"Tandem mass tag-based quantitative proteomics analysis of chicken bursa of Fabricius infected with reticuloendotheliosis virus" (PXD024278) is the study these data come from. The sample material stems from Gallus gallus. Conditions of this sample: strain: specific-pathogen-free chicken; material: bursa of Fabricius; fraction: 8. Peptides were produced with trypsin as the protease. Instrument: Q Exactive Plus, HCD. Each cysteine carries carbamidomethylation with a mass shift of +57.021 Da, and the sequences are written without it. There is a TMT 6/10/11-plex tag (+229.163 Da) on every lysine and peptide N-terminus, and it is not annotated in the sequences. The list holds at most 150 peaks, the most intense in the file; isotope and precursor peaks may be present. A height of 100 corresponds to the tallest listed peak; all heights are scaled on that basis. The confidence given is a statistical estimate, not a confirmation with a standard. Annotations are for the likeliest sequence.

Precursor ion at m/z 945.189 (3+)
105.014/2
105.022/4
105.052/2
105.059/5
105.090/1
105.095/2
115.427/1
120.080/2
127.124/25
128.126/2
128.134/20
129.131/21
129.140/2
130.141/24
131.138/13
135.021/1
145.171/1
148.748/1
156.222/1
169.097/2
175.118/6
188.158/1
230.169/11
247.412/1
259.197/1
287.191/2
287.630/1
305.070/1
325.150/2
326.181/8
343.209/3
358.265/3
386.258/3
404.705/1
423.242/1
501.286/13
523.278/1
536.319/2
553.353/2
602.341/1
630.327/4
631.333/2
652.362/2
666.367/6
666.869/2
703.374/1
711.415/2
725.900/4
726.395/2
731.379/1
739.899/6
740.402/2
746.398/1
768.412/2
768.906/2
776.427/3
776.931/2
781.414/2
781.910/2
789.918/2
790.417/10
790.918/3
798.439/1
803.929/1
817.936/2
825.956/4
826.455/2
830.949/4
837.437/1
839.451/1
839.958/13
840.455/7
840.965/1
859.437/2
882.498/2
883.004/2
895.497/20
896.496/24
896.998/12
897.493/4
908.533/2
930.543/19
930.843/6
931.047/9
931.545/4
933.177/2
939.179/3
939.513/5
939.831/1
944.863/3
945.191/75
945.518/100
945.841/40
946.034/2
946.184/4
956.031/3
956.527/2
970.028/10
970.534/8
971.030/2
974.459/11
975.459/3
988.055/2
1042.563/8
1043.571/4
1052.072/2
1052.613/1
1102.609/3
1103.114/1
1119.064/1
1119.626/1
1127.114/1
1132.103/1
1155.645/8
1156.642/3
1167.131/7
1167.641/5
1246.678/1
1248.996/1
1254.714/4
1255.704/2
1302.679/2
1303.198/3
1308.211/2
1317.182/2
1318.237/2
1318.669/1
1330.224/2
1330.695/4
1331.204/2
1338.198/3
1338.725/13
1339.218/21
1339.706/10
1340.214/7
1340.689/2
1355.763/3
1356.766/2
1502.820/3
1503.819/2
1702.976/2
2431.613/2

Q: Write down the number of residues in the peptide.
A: Number of residues: 23.

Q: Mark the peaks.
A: 175.12 y1, 343.21 y3, 711.42 y7, 798.44 y8, 895.50 y9, 1042.56 y10, 1155.65 y11, 1254.71 y12, 1355.76 y13, 1502.82 y14, 930.54 y15++, 988.06 y16++, 1102.61 y19++, 1167.13 y20++, 287.19 b1, 386.26 b2, 501.29 b3, 630.33 b4, 731.38 b5, 859.44 b7, 974.46 b8, 666.37 b9++, 739.90 b10++, 790.42 b11++, 839.96 b12++, 896.50 b13++, 970.03 b14++, 1330.22 b22++, 326.18 y3-NH3, 536.32 y5-NH3, 781.41 y8-NH3, 1338.73 y13-NH3, 830.95 b12-H2O++, 1132.10 b18-H2O++, 259.20 a1, 358.27 a2, 939.18 prec-H2O+++, 939.51 prec-NH3+++, 945.19 prec+++, 169.10 int(PA), 120.08 imm. F, 230.17 cleaved tag, 127.12 reporter ion, 128.13 reporter ion, 128.13 reporter ion, 129.13 reporter ion, 129.14 reporter ion, 130.14 reporter ion, 131.14 reporter ion, 631.33 b4 iso1, 666.87 b9++ iso1, 740.40 b10++ iso1, 790.92 b11++ iso1, 840.46 b12++ iso1, 897.00 b13++ iso1, 897.49 b13++ iso2, 931.05 y15++ iso1, 931.55 y15++ iso2, 945.52 prec+++ iso1, 970.53 b14++ iso1, 971.03 b14++ iso2, 975.46 b8 iso1, 1043.57 y10 iso1, 1103.11 y19++ iso1, 1156.64 y11 iso1, 1167.64 y20++ iso1, 1356.77 y13 iso1, 1503.82 y14 iso1

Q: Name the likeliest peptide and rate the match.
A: GVDETGADKFTVLFPSGTPLPAR
How sure: 0.99

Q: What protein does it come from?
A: Heat shock protein family A (Hsp70) member 14 (HSPA14, A0A8V0XNV2), residues 400 to 422.

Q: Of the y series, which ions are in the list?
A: y1, y3, y7, y8, y9, y10, y11, y12, y13, y14, y15, y16, y19 and y20.

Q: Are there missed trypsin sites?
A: No cut occurred after K9, so the count is 1.